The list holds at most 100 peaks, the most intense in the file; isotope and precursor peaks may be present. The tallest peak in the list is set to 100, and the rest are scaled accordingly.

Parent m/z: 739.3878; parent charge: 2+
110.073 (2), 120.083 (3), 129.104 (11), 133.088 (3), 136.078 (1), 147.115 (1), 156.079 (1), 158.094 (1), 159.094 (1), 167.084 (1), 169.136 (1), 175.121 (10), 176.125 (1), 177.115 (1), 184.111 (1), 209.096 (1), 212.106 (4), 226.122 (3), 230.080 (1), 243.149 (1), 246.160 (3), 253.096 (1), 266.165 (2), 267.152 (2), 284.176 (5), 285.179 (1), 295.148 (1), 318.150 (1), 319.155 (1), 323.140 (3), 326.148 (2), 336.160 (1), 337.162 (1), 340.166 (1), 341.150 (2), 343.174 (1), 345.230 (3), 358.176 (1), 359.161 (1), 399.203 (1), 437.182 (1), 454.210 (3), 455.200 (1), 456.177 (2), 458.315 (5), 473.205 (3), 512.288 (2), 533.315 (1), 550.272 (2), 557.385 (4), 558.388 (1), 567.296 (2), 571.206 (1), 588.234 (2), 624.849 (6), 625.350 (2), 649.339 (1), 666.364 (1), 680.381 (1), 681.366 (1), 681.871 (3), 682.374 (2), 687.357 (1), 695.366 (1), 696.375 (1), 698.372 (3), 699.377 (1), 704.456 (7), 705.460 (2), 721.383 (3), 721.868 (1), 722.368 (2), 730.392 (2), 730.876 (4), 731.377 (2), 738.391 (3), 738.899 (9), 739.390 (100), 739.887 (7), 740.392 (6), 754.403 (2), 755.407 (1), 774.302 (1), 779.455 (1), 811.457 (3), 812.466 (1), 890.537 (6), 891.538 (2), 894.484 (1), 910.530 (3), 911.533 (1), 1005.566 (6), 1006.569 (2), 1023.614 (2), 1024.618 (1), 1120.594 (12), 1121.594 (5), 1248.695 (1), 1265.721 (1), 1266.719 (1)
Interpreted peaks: 175.121 -> y1, 246.160 -> y2, 345.230 -> y3, 458.315 -> y4, 557.385 -> y5, 704.456 -> y6, 890.537 -> y7, 1005.566 -> y8, 1120.594 -> y9, 1248.695 -> y10, 624.849 -> y10 2+, 681.871 -> y11 2+, 230.080 -> b2, 358.176 -> b3, 473.205 -> b4, 588.234 -> b5, 158.094 -> y1-NH3, 340.166 -> b3-H2O, 341.150 -> b3-NH3, 456.177 -> b4-NH3, 571.206 -> b5-NH3, 730.876 -> prec-NH3 2+, 739.390 -> prec 2+, 243.149 -> internal NK, 359.161 -> internal KDD, 120.083 -> imm F, 159.094 -> imm W, 176.125 -> y1 M+1, 558.388 -> y5 M+1, 625.350 -> y10 2+ M+1, 682.374 -> y11 2+ M+1, 705.460 -> y6 M+1, 731.377 -> prec-NH3 2+ M+1, 739.887 -> prec 2+ M+1, 740.392 -> prec 2+ M+2, 891.538 -> y7 M+1, 1006.569 -> y8 M+1, 1121.594 -> y9 M+1
Peptide candidates:
1. DNKDDWFVLVAR (0.99)
Mods: none
Molecular formula: C67H100N18O20
Calculated monoisotopic mass: 1476.7361 Da
Share of listed intensity explained: 66%
Bonds covered: 11 of 11
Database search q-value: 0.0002
Protein match: Ribosomal protein L11 methyltransferase (prmA, A0A1D2L8J4)
Location: 299-310

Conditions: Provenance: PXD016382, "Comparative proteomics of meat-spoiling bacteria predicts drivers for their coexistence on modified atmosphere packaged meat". For digestion, trypsin was used. The spectra come from Q Exactive HF-X, and fragmentation was by HCD.